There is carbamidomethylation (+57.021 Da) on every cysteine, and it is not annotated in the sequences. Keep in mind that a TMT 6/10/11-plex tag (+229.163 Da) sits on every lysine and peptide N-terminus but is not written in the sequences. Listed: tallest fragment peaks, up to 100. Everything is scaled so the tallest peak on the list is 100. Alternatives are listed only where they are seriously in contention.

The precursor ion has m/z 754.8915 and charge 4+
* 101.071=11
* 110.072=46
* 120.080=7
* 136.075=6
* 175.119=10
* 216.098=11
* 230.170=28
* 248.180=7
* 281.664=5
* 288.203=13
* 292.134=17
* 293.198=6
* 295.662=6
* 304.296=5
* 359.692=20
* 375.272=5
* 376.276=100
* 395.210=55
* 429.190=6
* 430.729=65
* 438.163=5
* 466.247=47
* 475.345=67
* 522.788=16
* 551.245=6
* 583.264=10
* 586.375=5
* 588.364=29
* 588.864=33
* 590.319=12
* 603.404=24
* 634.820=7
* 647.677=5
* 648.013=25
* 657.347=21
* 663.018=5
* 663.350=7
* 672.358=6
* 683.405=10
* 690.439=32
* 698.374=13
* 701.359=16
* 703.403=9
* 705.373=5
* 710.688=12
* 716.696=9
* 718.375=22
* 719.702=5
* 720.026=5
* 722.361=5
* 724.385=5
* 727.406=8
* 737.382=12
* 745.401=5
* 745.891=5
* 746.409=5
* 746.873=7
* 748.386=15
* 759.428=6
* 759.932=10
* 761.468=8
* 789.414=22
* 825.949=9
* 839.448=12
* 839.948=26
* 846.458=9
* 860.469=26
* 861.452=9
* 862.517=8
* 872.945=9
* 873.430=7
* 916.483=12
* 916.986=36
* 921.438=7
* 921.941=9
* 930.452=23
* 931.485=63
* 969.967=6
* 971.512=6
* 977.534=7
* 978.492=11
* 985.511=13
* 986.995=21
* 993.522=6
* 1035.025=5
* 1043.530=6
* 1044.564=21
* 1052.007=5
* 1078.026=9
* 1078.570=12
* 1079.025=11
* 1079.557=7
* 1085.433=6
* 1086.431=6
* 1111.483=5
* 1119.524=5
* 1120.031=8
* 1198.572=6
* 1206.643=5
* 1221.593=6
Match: CSLQAAAILDANESHQTDTASQVK (prob. 99%)
PTMs: only the fixed ones
Elemental formula: C120[13C]8H212N34[15N]2O45S
Theoretical neutral mass: 3015.5337 Da
Precursor mass error: +1.1 ppm
Backbone bonds with an ion: 18 of 23
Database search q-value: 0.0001
Protein: Signal recognition particle subunit SRP68 (Srp68, A0A8I6G2B2)
Protein positions: 592-615
Residues the ladder does not order: C1-L3, A11-S14
Peak labels: y1 +K = 376.276, y2 +V = 475.345, y3 +Q = 603.404, y4 +S = 690.439, y5 +A = 761.468, y6 +T = 862.517, y7 +D = 977.534, y9 +QT = 1206.643, y10^2 +H = 672.358, y14^2 = 872.945, y15^2 +D = 930.452, y16^2 +L = 986.995, y17^2 +I = 1043.530, y18^3 +A = 719.702, b3 +CSL = 590.319, b4 +Q = 718.375, b5 +A = 789.414, b7 +AA = 931.485, b8 +I = 1044.564, b16^2 = 969.967, b18^2 +TD = 1078.026, y3-17 = 586.375, y10-18^2 = 663.350, y15-18^2 = 921.438, y15-17^2 = 921.941, y16-17^2 = 978.492, y17-17^2 = 1035.025, b4-17 = 701.359, b19-18^2 = 1119.524, b19-17^2 = 1120.031, b21-18^2 = 1198.572, int(SQ) = 216.098, immonium Q = 101.071, immonium H = 110.072, whole tag = 230.170

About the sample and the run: The sample was sourced from Rattus norvegicus. Conditions of this sample: material: adenohypophysis; multiplexed conditions: negative control and GnRH (gonadorelin) treated. Proteolytic enzyme: trypsin. Spectra were acquired by HCD fragmentation; the instrument was Q Exactive HF.